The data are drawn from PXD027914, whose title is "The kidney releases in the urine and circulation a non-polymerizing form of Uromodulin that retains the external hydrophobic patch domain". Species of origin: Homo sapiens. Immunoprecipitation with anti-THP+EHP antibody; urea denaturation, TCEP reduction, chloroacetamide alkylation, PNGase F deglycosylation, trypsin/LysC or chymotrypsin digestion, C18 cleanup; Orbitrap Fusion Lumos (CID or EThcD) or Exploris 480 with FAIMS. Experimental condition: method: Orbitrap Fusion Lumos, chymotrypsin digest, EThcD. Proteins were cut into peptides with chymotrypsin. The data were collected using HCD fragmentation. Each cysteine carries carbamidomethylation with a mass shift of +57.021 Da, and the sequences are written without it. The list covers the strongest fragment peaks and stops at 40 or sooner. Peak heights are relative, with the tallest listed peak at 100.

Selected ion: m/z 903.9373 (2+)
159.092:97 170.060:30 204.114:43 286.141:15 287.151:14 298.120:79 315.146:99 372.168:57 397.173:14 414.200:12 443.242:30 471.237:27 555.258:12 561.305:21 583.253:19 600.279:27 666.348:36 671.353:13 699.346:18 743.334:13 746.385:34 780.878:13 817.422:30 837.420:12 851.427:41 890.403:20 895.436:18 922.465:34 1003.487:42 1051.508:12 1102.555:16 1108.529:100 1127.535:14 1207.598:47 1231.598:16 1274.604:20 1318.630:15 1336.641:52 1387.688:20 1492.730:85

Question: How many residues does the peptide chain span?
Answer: A total of 17 residues.

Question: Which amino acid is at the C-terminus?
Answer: Serine, written S.

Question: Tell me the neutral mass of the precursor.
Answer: 1805.860 Da; that is (m/z − 1.00728) times 2.

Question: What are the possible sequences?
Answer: WQGVEVGEAGQGKDFIS, 99%

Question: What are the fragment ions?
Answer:
Imm-W: 159.09
int(GVE): 286.14
a2: 287.15
b2-NH3: 298.12
b2: 315.15
b3: 372.17
int(QGVE): 414.20
a4: 443.24
b4: 471.24
b5-NH3: 583.25
b5: 600.28
y6: 666.35
a6: 671.35
b6: 699.35
y8: 851.43
y9: 922.47
y10: 1051.51
y11: 1108.53
y12: 1207.60
y13-H2O: 1318.63
y13: 1336.64
y15: 1492.73